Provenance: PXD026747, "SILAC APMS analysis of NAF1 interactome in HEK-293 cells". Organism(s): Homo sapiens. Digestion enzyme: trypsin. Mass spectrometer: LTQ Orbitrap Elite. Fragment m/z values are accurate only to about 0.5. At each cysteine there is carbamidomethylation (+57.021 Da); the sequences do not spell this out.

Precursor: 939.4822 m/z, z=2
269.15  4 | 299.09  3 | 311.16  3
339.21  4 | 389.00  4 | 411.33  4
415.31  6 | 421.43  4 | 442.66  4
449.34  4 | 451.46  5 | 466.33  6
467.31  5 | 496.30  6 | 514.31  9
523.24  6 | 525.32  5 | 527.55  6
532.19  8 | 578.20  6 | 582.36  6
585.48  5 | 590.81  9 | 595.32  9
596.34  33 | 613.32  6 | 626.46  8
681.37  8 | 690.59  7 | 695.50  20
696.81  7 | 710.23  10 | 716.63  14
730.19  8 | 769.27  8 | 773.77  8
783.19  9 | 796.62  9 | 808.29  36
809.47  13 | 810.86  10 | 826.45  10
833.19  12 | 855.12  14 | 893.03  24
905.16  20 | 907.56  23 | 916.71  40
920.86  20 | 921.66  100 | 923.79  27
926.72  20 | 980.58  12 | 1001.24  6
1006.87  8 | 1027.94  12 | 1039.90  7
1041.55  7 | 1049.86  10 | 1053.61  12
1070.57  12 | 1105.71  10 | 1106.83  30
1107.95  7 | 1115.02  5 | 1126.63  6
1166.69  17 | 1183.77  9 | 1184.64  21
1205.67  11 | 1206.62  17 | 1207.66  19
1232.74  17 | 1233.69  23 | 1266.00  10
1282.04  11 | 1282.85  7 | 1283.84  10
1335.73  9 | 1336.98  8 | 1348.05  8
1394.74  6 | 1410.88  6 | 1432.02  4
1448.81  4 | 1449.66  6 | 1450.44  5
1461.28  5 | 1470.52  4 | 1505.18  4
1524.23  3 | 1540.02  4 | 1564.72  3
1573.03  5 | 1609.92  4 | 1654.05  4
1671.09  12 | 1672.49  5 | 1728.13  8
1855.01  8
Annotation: y_3 +MGK[Label:2H(4)] at 339.21, y_5 +EQ at 596.34, y_6 +V at 695.50, y_7 +L at 808.29, y_8 +I at 921.66, y_9 +Q at 1049.86, y_10 +G at 1106.83, y_11 +T at 1207.66, y_12 +Q at 1335.73, b_10 at 1070.57, b_11 +L at 1183.77, b_14 +VEQ at 1540.02, b_15 +M at 1671.09, b_16 +G at 1728.13, y_4-H2O at 449.34, y_13-H2O 2+ at 716.63, b_4-H2O at 411.33, b_5-H2O at 525.32, b_10-NH3 at 1053.61, b_11-NH3 at 1166.69, b_13-NH3 at 1394.74, y_7 13C at 809.47, y_10 13C at 1107.95
Peptide: ADELNQTGQILVEQMGK[Label:2H(4)] (confident)
Modified residues: a SILAC label on K17
Formula: C78H128[2H]4N22O29S
Calculated mass: 1876.9502 Da
Precursor error: -0.2 ppm
Explained intensity: 35%
Bond coverage: 11 of 16
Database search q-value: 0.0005
Source protein: Utrophin (UTRN, P46939)
Residues: 745-761